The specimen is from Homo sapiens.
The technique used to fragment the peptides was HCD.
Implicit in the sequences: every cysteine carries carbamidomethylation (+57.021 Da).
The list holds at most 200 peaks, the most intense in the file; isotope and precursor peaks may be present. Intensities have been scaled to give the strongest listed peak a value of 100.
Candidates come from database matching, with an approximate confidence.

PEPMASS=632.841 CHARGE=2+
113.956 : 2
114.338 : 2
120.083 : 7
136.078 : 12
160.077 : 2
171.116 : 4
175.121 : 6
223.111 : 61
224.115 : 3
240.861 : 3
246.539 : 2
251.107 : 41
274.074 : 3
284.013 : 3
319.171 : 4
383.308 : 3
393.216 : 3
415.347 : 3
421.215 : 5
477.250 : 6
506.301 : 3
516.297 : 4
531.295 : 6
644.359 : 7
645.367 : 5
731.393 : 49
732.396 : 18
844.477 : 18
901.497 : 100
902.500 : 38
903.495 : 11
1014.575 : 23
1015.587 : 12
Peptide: SYIGLSQNNLR (0.99)
Molecular formula: C54H89N17O18 | Theoretical neutral mass: 1263.6571 Da | From protein: Ran-binding protein 9 (RANBP9, Q96S59) | Taxon: Homo sapiens | Precursor neutral mass: 1263.667 Da
Fragment ions: 136.078 imm. Y | 171.116 int(IG) | 175.121 y1 | 223.111 a2 | 224.115 a2 isotope | 251.107 b2 | 421.215 b4 | 516.297 y4 | 644.359 y5 | 645.367 y5 isotope | 731.393 y6 | 732.396 y6 isotope | 844.477 y7 | 901.497 y8 | 902.500 y8 isotope | 1014.575 y9 | 1015.587 y9 isotope